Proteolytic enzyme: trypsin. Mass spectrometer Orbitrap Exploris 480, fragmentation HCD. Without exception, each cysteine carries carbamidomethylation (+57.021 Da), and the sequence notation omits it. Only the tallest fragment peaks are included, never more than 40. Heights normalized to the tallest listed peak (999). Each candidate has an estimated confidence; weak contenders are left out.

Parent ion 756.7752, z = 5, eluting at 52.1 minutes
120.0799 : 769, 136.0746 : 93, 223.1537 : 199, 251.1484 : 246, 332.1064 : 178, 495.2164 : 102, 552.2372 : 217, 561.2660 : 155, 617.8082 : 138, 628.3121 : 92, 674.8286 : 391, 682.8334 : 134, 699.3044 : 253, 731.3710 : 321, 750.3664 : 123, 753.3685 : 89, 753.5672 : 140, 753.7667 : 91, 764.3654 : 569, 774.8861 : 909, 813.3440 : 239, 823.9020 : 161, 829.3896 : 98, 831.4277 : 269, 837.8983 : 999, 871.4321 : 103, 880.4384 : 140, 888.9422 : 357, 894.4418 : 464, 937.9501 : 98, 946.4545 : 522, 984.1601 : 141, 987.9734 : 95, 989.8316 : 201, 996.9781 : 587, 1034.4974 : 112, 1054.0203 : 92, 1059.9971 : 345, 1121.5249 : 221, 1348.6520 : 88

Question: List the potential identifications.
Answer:
1. HIEDGFNPGARIGYFLTDDLSLNLSYDKTNHTR	confident, 99%

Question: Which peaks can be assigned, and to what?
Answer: 628.31 -> y5, 871.43 -> y7, 1034.50 -> y8, 1121.52 -> y9, 561.27 -> y9(2+), 617.81 -> y10(2+), 1348.65 -> y11, 674.83 -> y11(2+), 731.37 -> y12(2+), 774.89 -> y13(2+), 831.43 -> y14(2+), 888.94 -> y15(2+), 946.45 -> y16(2+), 996.98 -> y17(2+), 989.83 -> y26(3+), 251.15 -> b2, 495.22 -> b4, 552.24 -> b5, 699.30 -> b6, 813.34 -> b7, 682.83 -> b13(2+), 764.37 -> b14(2+), 837.90 -> b15(2+), 894.44 -> b16(2+), 1060.00 -> b19(2+), 937.95 -> y16-NH3(2+), 987.97 -> y17-H2O(2+), 829.39 -> b15-NH3(2+), 223.15 -> a2, 753.37 -> parent-NH3(5+), 332.11 -> int TDD, 120.08 -> Imm-F, 136.07 -> Imm-Y, 753.57 -> parent-NH3(5+) M+1, 753.77 -> parent-NH3(5+) M+2

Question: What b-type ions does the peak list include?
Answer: b2, b4, b5, b6, b7, b13, b14, b15, b16 and b19.

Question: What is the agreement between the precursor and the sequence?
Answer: The m/z calculates to 756.7741, so the error is +1.5 ppm.

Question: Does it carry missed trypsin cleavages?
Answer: Uncut after R11 and K28; total 2.